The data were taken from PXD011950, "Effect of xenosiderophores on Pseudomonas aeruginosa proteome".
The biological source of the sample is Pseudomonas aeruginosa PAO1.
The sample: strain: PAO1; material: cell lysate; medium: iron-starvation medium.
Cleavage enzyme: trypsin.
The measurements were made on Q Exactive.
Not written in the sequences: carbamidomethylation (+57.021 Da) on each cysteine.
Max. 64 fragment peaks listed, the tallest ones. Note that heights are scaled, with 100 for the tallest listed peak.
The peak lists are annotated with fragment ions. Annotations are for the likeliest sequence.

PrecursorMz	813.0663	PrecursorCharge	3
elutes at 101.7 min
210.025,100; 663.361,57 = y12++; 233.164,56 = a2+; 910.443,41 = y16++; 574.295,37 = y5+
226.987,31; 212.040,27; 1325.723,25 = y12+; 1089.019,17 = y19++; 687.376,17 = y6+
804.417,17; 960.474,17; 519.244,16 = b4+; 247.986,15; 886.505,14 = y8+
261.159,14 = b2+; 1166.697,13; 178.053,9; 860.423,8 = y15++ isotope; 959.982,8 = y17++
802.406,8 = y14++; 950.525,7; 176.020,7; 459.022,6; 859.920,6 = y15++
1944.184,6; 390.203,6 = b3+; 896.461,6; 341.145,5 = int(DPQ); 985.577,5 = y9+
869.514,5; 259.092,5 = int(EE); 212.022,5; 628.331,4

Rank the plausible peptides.
1. FIEEVTDYDPQDVAKLPQSSR: confident

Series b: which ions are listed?
b2, b3 and b4.

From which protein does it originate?
Class I SAM-dependent methyltransferase (PA1860, Q9I2N5), residues 229 to 249.